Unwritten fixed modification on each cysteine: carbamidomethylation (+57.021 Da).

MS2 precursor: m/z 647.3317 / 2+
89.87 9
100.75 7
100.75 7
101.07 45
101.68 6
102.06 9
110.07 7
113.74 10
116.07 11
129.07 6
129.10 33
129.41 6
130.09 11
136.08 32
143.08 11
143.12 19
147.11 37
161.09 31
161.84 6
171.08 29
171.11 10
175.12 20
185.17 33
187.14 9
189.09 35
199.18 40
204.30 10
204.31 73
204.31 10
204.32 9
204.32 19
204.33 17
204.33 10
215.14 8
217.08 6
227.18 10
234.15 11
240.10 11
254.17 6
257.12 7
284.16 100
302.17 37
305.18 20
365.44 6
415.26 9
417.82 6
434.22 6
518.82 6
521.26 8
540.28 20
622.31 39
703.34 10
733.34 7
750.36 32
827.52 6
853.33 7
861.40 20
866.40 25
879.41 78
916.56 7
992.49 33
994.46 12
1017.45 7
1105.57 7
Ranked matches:
  STLLEQTSEASK: 0.99
Modifications: none | Chemical formula: C53H92N14O23 | Calculated mass: 1292.6460 Da | Precursor mass error: +2.2 ppm | Bond coverage: 10 of 11 | Order not shown by the fragments: S1-T2
Matched peaks:
mz,ion
147.11,y1
234.15,y2
305.18,y3
434.22,y4
521.26,y5
622.31,y6
750.36,y7
879.41,y8
992.49,y9
1105.57,y10
189.09,b2
302.17,b3
415.26,b4
129.10,y1-18
130.09,y1-17
733.34,y7-17
861.40,y8-18
171.08,b2-18
284.16,b3-18
161.09,a2
187.14,internal TL-28
199.18,internal LL-28
215.14,internal TL
217.08,internal SE
227.18,internal LL
101.07,immonium Q
102.06,immonium E

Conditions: The proteins were cleaved with trypsin. The measurements were made on Q Exactive.